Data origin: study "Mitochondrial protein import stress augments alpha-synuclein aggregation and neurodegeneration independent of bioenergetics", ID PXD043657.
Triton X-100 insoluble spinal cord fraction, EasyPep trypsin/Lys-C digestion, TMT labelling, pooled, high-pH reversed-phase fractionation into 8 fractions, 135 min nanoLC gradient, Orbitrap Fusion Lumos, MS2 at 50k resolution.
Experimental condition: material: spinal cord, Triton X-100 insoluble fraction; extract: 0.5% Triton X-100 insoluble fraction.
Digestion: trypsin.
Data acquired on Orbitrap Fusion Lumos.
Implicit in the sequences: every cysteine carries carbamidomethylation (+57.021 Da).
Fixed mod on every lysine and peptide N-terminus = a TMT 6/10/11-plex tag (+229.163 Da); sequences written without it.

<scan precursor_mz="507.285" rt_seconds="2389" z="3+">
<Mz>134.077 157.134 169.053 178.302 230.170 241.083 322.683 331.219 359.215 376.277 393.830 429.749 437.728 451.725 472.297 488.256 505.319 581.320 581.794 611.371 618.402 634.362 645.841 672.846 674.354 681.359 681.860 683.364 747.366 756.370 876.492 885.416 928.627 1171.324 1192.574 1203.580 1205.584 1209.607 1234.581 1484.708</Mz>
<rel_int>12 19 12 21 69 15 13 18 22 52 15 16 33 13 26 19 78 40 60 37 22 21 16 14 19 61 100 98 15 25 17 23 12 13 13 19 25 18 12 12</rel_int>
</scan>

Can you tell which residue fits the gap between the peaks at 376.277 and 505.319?
Observed 129.042, residue mass 129.043, matched to glutamate (E).

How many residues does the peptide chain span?
8 residues in total.

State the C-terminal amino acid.
Lysine, symbol K.

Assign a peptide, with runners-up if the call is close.
EEREEIEK
Confidence: 99%

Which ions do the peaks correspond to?
y1 = 376.277, y2 = 505.319, y3 = 618.402, y5 = 876.492, y7++ = 581.320, b1 = 359.215, b2 = 488.256, b3++ = 322.683, b5++ = 451.725, b4-NH3 = 756.370, b5-NH3 = 885.416, a1 = 331.219, tag ion = 230.170